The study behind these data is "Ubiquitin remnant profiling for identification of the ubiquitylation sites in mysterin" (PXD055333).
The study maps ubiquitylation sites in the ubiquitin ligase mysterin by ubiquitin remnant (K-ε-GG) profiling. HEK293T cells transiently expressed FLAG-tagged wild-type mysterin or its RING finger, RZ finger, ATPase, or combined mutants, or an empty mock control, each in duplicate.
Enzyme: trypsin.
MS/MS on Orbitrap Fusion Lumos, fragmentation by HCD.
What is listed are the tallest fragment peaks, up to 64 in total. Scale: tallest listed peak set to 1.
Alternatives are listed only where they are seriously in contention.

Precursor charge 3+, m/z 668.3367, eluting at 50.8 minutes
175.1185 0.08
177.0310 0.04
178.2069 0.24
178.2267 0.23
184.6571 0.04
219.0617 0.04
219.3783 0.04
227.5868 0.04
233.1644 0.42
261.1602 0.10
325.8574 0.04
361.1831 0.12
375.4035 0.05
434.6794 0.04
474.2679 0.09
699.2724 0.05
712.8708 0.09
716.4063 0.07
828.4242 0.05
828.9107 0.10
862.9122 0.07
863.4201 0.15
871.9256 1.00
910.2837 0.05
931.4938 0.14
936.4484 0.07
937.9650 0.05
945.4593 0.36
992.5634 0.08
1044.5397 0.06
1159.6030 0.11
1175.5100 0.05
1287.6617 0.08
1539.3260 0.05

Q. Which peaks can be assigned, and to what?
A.
y_1: 175.1185
a_2: 233.1644
b_2: 261.1602
y_3: 361.1831
y_4: 474.2679
y_11++: 712.8708
y_5: 716.4063
y_15-H2O++: 862.9122
y_15-NH3++: 863.4201
y_15++: 871.9256
y_7: 931.4938
y_16-H2O++: 936.4484
y_16++: 945.4593
y_9: 1159.6030
y_10: 1287.6617

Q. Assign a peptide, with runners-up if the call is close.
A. IFSGSSHQDLSQK[GG]IADR - very high, 99%

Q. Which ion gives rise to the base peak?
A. The ion y_15++ gives the peak at m/z 871.9256; it corresponds to the last 15 residues (SGSSHQDLSQKIADR), charge 2+.